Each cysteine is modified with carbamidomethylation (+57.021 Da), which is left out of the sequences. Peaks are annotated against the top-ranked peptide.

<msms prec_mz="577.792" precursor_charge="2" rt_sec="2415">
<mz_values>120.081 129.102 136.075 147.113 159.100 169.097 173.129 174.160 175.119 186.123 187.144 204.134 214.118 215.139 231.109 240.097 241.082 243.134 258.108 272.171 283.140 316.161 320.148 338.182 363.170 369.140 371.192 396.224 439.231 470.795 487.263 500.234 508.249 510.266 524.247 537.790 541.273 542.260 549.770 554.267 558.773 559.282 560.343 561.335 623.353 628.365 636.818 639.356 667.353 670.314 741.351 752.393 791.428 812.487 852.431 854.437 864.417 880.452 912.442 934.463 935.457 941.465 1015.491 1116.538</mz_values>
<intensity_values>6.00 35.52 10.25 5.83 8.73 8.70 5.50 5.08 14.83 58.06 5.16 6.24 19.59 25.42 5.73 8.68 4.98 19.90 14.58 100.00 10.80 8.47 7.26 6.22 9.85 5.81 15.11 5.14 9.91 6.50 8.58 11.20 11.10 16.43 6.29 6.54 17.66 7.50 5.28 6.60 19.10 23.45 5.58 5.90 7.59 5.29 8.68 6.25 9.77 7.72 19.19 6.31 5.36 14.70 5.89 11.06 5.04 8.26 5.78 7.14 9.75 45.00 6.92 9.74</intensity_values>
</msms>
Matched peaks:
y1 +R	175.119
y2 +P	272.171
y5 +GPD	541.273
y6 +E	670.314
y7 +A	741.351
y8 +L	854.437
y9 +S	941.465
b2 +NV	214.118
y5-NH3	524.247
b3-H2O	283.140
b4-H2O	396.224
a2	186.123
internal AEG-H2O	240.097
internal AEG	258.108
internal LAEG	371.192
Ranking:
* NVSLAEGPDPR [99%]
Mods: none; Calculated monoisotopic mass: 1153.5728 Da; Matched intensity: 44%; Cleavages seen: 7 of 10; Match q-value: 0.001; Protein: Acyl-coenzyme A oxidase (POX1-3, Q5AJD9); Location: 7-17; Measured neutral mass: 1153.569 Da; Order not fixed by the main ion series: N1-V2, G7-D9

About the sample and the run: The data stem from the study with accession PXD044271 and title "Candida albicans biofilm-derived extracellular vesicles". The material is from Candida albicans. Sample details: strain: SC5314; material: biofilm-derived extracellular vesicles; medium: RPMI 1640 with HEPES; time: 48 h biofilm growth. Proteins were digested with trypsin. Run on Q Exactive HF.